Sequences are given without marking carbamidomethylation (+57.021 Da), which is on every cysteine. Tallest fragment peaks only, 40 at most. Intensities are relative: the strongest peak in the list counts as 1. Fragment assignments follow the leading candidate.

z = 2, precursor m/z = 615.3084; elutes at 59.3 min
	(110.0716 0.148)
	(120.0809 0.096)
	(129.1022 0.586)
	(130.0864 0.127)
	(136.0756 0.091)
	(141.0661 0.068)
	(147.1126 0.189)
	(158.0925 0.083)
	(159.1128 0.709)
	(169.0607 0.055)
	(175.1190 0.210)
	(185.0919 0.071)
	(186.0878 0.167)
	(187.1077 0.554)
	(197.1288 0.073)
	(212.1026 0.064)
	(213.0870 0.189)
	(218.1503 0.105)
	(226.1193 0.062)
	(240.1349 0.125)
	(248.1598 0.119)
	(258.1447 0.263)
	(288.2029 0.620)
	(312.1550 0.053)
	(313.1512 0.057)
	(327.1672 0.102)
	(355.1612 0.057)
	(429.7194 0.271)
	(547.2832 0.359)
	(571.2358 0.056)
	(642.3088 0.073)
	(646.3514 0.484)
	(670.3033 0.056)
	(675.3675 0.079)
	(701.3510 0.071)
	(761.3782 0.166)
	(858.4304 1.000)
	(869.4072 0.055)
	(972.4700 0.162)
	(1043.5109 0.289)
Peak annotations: 175.1190 y1 +R | 288.2029 y2 +L | 547.2832 y5 +GSD | 646.3514 y6 +V | 761.3782 y7 +D | 858.4304 y8 +P | 429.7194 y8++ | 972.4700 y9 +N | 1043.5109 y10 +A | 187.1077 b2 +SV | 258.1447 b3 +A | 158.0925 y1-NH3 | 240.1349 b3-H2O | 355.1612 b4-NH3 | 159.1128 a2 | 185.0919 PD-CO internal | 186.0878 AN internal | 212.1026 NP internal | 213.0870 PD internal | 312.1550 PDV internal | 571.2358 PDVGSD internal
Call: SVANPDVGSDLR
Confidence: 0.99
Mods: none | Monoisotopic mass: 1228.6048 Da | Explained intensity: 73% | Cleavages seen: 8 of 11 | Protein: Uncharacterized protein (DPMN_097330, A0A9D4LAY5) | Position in protein: 4-15

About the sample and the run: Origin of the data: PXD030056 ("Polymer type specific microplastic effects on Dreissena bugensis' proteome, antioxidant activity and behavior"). Sample species: Dreissena rostriformis bugensis. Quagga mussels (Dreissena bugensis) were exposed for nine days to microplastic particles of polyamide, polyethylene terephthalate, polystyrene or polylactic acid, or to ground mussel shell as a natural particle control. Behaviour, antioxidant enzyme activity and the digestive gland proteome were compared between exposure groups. Experimental condition: material: digestive gland. The digest was prepared with trypsin. Instrument | Q Exactive HF-X.